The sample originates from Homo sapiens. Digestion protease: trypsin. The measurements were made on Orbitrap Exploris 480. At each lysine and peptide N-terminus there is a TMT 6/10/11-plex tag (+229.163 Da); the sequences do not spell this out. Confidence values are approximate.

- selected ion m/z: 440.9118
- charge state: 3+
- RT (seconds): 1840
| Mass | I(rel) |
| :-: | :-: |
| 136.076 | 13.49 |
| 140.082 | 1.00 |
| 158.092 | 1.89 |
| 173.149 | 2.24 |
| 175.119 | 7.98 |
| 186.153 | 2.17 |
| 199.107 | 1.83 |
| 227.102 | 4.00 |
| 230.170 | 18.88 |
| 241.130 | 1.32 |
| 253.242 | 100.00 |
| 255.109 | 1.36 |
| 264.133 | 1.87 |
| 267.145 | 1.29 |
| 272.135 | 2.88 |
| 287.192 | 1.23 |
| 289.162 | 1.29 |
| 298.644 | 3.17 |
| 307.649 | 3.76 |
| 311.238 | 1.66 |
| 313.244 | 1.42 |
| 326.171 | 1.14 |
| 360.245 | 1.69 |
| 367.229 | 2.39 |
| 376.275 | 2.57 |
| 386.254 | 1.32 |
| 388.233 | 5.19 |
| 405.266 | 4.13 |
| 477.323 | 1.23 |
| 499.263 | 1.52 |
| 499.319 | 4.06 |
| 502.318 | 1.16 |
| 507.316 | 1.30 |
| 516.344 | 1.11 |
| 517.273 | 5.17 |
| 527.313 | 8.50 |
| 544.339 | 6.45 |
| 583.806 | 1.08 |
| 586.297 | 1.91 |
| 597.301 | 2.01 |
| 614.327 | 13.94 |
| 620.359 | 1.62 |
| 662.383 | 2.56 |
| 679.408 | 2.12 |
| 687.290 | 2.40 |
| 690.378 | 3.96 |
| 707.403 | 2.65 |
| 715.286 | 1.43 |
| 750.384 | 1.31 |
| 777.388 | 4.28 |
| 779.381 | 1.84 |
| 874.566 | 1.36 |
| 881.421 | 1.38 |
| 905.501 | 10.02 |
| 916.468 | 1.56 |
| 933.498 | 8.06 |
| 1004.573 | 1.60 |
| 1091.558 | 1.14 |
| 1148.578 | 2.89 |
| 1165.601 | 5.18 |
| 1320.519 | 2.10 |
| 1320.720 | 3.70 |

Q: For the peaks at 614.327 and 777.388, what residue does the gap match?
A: The residue mass of tyrosine (Y) is 163.063, which matches the gap of 163.061.

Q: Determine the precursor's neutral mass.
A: 1319.714 Da = 3 × (m/z − 1.00728).

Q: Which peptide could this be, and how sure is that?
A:
  GTRYPEVNR - 99%

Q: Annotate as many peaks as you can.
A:
| m/z | ion |
|---|---|
| 230.170 | intact tag |
| 614.327 | y5 |
| 136.076 | imm. Y |
| 905.501 | a6 |
| 527.313 | b3-NH3 |
| 933.498 | b6 |
| 175.119 | y1 |
| 544.339 | b3 |
| 517.273 | y4 |
| 777.388 | y6 |
| 690.378 | b4-NH3 |
| 1320.720 | prec |
| 272.135 | y2-NH3 |
| 707.403 | b4 |
| 679.408 | a4 |
| 597.301 | y5-NH3 |
| 158.092 | y1-NH3 |
| 360.245 | a2 |
| 916.468 | b6-NH3 |
| 499.263 | y4-H2O |
| 289.162 | y2 |
| 287.192 | b1 |
| 326.171 | internal-PEV |
| 516.344 | a3 |

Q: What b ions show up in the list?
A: b1, b3, b4 and b6.

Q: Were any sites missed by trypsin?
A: Missed cleavage count: 1; located after R3.